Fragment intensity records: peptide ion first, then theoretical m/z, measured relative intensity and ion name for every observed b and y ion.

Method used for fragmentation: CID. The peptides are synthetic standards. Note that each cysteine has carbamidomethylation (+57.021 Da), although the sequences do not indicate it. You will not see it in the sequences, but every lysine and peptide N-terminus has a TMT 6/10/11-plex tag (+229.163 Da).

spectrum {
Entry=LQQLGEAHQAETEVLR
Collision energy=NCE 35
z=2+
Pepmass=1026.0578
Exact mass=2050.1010
#, m/z, norm. int., assignment
1, 343.254, 17, b1
2, 387.271, 17, y3
3, 471.313, 67, b2
4, 473.254, 12, y8^2
5, 516.314, 14, y4
6, 541.783, 5, y9^2
7, 553.811, 10, b8^2
8, 577.302, 21, y10^2
9, 599.371, 74, b3
10, 617.362, 79, y5
11, 641.823, 5, y11^2
12, 653.359, 26, b10^2
13, 670.334, 14, y12^2
14, 712.456, 71, b4
15, 717.881, 17, b11^2
16, 746.404, 21, y6
17, 768.404, 24, b12^2
18, 769.477, 60, b5
19, 790.905, 10, y14^2
20, 817.441, 60, y7
21, 832.926, 10, b13^2
22, 854.934, 17, y15^2
23, 882.460, 45, b14^2
24, 898.520, 71, b6
25, 945.500, 83, y8
26, 969.557, 100, b7
27, 1082.559, 48, y9
28, 1106.616, 50, b8
29, 1153.596, 88, y10
30, 1234.674, 29, b9
31, 1282.639, 7, y11
32, 1305.711, 14, b10
33, 1339.660, 95, y12
34, 1434.754, 19, b11
35, 1452.744, 95, y13
36, 1535.802, 14, b12
37, 1580.803, 29, y14
38, 1664.844, 17, b13
39, 1708.861, 26, y15
40, 1763.913, 2, b14
}

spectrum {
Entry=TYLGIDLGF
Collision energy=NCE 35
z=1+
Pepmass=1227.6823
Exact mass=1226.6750
#, m/z, norm. int., assignment
1, 494.281, 8, b2
2, 607.365, 14, b3
3, 664.387, 18, b4
4, 734.408, 1, y7
5, 777.471, 19, b5
6, 892.498, 100, b6
7, 897.472, 2, y8
8, 1005.582, 39, b7
9, 1062.603, 49, b8
}

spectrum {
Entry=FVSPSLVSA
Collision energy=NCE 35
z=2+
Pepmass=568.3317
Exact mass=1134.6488
#, m/z, norm. int., assignment
1, 177.087, 19, y2
2, 276.155, 12, y3
3, 476.271, 12, y5
4, 747.424, 6, b5
5, 860.508, 87, b6
6, 959.576, 100, b7
}

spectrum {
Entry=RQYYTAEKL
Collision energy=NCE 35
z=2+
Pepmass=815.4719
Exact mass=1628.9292
#, m/z, norm. int., assignment
1, 345.223, 4, y4^2
2, 386.271, 35, b1
3, 471.256, 2, b5^2
4, 489.360, 100, y2
5, 506.774, 1, b6^2
6, 514.330, 7, b2
7, 558.811, 1, y7^2
8, 571.296, 9, b7^2
9, 618.402, 22, y3
10, 677.393, 14, b3
11, 689.440, 31, y4
12, 749.925, 92, b8^2
13, 790.487, 33, y5
14, 840.457, 16, b4
15, 941.504, 9, b5
16, 953.551, 29, y6
17, 1012.541, 17, b6
18, 1116.614, 30, y7
19, 1141.584, 97, b7
20, 1244.672, 60, y8
}

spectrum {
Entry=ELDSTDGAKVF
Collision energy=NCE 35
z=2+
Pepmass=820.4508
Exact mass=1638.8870
#, m/z, norm. int., assignment
1, 359.213, 27, b1
2, 472.297, 12, b2
3, 587.324, 88, b3
4, 622.413, 10, y3
5, 674.356, 30, b4
6, 688.377, 100, b9^2
7, 693.450, 8, y4
8, 750.471, 77, y5
9, 775.404, 10, b5
10, 865.498, 8, y6
11, 890.430, 73, b6
12, 947.452, 2, b7
13, 966.546, 5, y7
14, 1018.489, 5, b8
15, 1053.578, 40, y8
16, 1168.605, 8, y9
17, 1281.689, 5, y10
}

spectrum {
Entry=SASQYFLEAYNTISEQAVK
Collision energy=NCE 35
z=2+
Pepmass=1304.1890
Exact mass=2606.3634
#, m/z, norm. int., assignment
1, 376.276, 17, y1
2, 388.239, 3, b2
3, 475.344, 21, y2
4, 546.381, 15, y3
5, 603.330, 29, b4
6, 674.440, 18, y4
7, 691.380, 4, y10^2
8, 766.393, 48, b5
9, 803.482, 13, y5
10, 890.514, 72, y6
11, 913.462, 61, b6
12, 1003.028, 3, y15^2
13, 1003.599, 22, y7
14, 1026.546, 55, b7
15, 1104.646, 28, y8
16, 1155.588, 100, b8
17, 1218.689, 50, y9
18, 1226.625, 73, b9
19, 1381.752, 48, y10
20, 1389.689, 36, b10
21, 1452.790, 68, y11
22, 1503.732, 21, b11
23, 1581.832, 36, y12
24, 1604.779, 14, b12
25, 1694.916, 31, y13
26, 1717.864, 16, b13
27, 1804.896, 6, b14
28, 1841.985, 19, y14
29, 1933.938, 9, b15
}

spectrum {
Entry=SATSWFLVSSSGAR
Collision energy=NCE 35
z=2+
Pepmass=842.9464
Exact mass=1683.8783
#, m/z, norm. int., assignment
1, 246.156, 1, y2
2, 303.178, 4, y3
3, 317.202, 30, b1
4, 388.239, 33, b2
5, 390.210, 10, y4
6, 462.251, 3, y9^2
7, 477.242, 17, y5
8, 489.287, 45, b3
9, 555.291, 14, y10^2
10, 564.274, 64, y6
11, 576.319, 53, b4
12, 598.807, 5, y11^2
13, 663.342, 48, y7
14, 684.849, 2, y13^2
15, 762.398, 60, b5
16, 776.426, 57, y8
17, 909.467, 100, b6
18, 923.495, 79, y9
19, 1022.551, 94, b7
20, 1109.574, 59, y10
21, 1121.619, 88, b8
22, 1196.606, 72, y11
23, 1208.651, 26, b9
24, 1295.683, 5, b10
25, 1297.654, 57, y12
26, 1368.691, 49, y13
27, 1382.715, 4, b11
28, 1439.737, 5, b12
29, 1510.774, 27, b13
}

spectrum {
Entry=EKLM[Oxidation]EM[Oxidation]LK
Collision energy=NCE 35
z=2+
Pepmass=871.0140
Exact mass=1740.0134
#, m/z, norm. int., assignment
1, 359.213, 7, b1
2, 376.276, 26, y1
3, 456.740, 2, y5^2
4, 489.360, 10, y2
5, 553.320, 3, b5^2
6, 626.838, 6, b6^2
7, 636.395, 23, y3
8, 683.380, 8, b7^2
9, 691.911, 35, y7^2
10, 716.471, 21, b2
11, 765.438, 11, y4
12, 829.555, 100, b3
13, 912.473, 14, y5
14, 976.590, 5, b4
15, 1025.557, 8, y6
16, 1105.633, 24, b5
17, 1252.668, 6, b6
18, 1365.752, 12, b7
19, 1382.815, 5, y7
}

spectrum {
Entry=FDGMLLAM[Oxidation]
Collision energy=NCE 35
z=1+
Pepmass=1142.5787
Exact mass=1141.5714
#, m/z, norm. int., assignment
1, 350.174, 4, y3
2, 377.239, 9, b1
3, 492.266, 98, b2
4, 549.287, 16, b3
5, 680.328, 56, b4
6, 766.347, 29, y7
7, 793.412, 93, b5
8, 906.496, 100, b6
9, 977.533, 80, b7
}

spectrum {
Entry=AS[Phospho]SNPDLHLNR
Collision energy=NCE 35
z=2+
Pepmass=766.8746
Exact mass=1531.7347
#, m/z, norm. int., assignment
1, 289.162, 4, y2
2, 301.207, 8, b1
3, 384.212, 1, y6^2
4, 402.246, 3, y3
5, 468.206, 3, b2
6, 489.759, 1, y8^2
7, 533.275, 1, y9^2
8, 539.305, 13, y4
9, 555.238, 2, b3
10, 566.255, 2, b8^2
11, 616.775, 2, y10^2
12, 622.797, 1, b9^2
13, 652.389, 100, y5
14, 669.281, 60, b4
15, 679.819, 5, b10^2
16, 864.469, 39, y7
17, 881.360, 49, b6
18, 978.512, 10, y8
19, 994.444, 9, b7
20, 1065.544, 26, y9
21, 1131.503, 4, b8
22, 1232.542, 2, y10
23, 1244.587, 4, b9
24, 1358.630, 5, b10
}

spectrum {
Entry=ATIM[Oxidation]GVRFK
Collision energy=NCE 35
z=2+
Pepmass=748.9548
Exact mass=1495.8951
#, m/z, norm. int., assignment
1, 301.207, 52, b1
2, 376.276, 55, y1
3, 402.255, 48, b2
4, 418.271, 10, y5^2
5, 487.786, 93, b7^2
6, 491.789, 3, y6^2
7, 515.339, 55, b3
8, 523.344, 69, y2
9, 548.331, 3, y7^2
10, 561.321, 14, b8^2
11, 598.855, 31, y8^2
12, 662.374, 52, b4
13, 679.445, 34, y3
14, 719.396, 100, b5
15, 778.514, 7, y4
16, 818.464, 21, b6
17, 835.535, 72, y5
18, 974.565, 24, b7
19, 982.571, 31, y6
20, 1095.655, 24, y7
21, 1121.634, 28, b8
22, 1196.702, 52, y8
}

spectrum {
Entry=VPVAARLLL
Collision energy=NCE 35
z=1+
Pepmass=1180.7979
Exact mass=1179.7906
#, m/z, norm. int., assignment
1, 329.239, 5, b1
2, 426.291, 4, b2
3, 514.371, 6, y4
4, 525.360, 21, b3
5, 585.408, 6, y5
6, 596.397, 36, b4
7, 656.445, 10, y6
8, 667.434, 30, b5
9, 755.514, 2, y7
10, 823.535, 75, b6
11, 852.567, 52, y8
12, 936.619, 41, b7
13, 1049.703, 100, b8
}